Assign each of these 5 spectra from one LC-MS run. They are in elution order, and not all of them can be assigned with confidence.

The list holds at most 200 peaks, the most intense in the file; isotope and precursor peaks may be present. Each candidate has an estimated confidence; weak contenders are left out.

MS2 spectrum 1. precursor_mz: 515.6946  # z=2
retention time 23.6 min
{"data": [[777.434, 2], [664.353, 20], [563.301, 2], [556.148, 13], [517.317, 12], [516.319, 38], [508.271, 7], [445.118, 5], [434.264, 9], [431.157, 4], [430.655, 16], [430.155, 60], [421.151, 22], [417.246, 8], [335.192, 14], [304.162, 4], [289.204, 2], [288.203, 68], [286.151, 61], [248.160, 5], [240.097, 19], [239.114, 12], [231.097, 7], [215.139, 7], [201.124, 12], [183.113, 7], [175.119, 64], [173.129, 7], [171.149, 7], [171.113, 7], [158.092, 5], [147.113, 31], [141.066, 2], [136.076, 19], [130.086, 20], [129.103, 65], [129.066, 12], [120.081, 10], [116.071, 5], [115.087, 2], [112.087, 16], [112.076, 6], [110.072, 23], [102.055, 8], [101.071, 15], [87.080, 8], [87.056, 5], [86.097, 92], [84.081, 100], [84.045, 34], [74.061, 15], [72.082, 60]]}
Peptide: no reliable match
Observed mass: 1029.375 Da

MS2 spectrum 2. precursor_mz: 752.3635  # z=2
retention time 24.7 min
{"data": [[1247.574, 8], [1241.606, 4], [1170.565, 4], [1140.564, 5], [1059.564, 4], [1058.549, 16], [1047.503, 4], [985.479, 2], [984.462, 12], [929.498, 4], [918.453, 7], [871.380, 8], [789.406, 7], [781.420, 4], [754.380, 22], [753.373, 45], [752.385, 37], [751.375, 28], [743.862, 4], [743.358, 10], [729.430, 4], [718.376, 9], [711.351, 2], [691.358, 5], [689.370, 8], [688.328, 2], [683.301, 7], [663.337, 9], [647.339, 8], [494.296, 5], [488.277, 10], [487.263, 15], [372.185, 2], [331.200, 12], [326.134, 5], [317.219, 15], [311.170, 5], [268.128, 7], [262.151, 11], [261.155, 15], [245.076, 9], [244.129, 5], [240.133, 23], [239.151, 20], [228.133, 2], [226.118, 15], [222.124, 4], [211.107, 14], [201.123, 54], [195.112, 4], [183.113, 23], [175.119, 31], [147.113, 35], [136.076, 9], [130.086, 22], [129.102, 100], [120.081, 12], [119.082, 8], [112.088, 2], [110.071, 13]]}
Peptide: QKAEEEAAGSADGLK, strong
Mods: none
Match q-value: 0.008
Observed mass: 1502.712 Da
Fragment matches: 129.102 -> y1-H2O, 147.113 -> y1, 240.133 -> b2-NH3, 130.086 -> y1-NH3, 239.151 -> b2-H2O, 317.219 -> y3, 743.358 -> precursor-H2O²⁺, 718.376 -> y8, 647.339 -> y7, 1247.574 -> y13, 789.406 -> y9, 918.453 -> y10, 311.170 -> b3-NH3, 1047.503 -> y11, 743.862 -> precursor-H2O²⁺ iso1, 688.328 -> y14²⁺

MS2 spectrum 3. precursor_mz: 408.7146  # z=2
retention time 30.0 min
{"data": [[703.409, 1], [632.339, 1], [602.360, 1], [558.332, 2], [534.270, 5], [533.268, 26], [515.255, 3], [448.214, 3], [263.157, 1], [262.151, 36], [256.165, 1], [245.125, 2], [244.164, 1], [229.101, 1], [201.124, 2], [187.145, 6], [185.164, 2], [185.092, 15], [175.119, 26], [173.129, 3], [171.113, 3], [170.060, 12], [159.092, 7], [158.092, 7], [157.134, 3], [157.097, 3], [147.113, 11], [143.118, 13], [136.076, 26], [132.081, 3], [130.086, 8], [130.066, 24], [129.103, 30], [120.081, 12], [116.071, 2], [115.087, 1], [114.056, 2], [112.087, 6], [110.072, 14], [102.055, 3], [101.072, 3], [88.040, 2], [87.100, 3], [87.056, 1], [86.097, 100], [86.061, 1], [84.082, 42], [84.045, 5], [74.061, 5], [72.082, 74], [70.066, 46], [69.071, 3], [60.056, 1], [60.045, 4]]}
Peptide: (ac)-AAVGVDSR, moderate
Observed mass: 815.415 Da
Fragment matches: 72.082 -> imm. V, 262.151 -> y2, 175.119 -> y1, 533.268 -> y5, 185.092 -> b2, 158.092 -> y1-NH3, 112.087 -> imm. R-NH3, 534.270 -> y5 iso1, 60.045 -> imm. S, 515.255 -> y5-H2O, 157.097 -> a2, 114.056 -> b1, 88.040 -> imm. D, 245.125 -> y2-NH3, 256.165 -> a3, 632.339 -> y6, 263.157 -> y2 iso1, 86.061 -> a1

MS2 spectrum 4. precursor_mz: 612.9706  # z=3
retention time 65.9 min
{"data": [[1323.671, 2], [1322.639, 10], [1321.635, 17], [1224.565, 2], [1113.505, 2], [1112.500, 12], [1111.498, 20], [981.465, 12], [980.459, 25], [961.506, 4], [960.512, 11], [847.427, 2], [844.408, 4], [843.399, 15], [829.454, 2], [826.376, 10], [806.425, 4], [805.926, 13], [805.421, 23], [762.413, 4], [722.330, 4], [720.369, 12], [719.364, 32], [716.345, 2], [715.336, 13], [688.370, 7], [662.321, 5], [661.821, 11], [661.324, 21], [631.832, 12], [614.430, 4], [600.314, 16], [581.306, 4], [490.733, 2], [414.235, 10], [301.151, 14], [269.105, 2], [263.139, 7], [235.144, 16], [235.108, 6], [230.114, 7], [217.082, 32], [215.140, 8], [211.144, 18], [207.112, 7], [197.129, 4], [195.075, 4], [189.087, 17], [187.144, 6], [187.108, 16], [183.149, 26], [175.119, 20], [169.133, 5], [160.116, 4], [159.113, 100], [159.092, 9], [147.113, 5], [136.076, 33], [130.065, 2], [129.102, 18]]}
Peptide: no peptide assigned
Observed mass: 1835.890 Da

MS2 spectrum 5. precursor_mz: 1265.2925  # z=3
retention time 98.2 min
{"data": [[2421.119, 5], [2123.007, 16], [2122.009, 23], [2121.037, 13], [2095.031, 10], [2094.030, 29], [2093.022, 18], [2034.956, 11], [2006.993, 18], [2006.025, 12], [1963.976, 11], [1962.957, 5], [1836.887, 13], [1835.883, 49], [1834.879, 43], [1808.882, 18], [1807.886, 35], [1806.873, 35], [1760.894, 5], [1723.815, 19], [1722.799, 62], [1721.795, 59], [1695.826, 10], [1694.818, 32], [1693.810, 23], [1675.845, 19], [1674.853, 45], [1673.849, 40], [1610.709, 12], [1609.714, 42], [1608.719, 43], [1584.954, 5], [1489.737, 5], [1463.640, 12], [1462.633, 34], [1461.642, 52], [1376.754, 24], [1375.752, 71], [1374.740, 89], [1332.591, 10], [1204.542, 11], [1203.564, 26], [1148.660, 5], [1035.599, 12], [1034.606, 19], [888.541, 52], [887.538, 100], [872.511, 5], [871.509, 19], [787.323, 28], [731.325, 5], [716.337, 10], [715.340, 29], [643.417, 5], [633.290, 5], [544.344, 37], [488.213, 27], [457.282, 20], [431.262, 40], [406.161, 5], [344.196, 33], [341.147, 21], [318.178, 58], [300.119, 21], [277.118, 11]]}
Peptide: no confident match
Observed mass: 3792.856 Da

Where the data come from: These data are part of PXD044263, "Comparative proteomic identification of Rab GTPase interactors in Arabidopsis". The sample is from Arabidopsis thaliana. Sample conditions: strain: Col-0; material: roots; treatment: naphthyl acetic acid; dose: 5 µM; time: 3 days after treatment (17 days growth); medium: 0.3x Murashige and Skoog, 1% sucrose, liquid; extract: anti-GFP co-immunoprecipitation of crosslinked microsomes. Proteolysis: trypsin. The instrument was Q Exactive.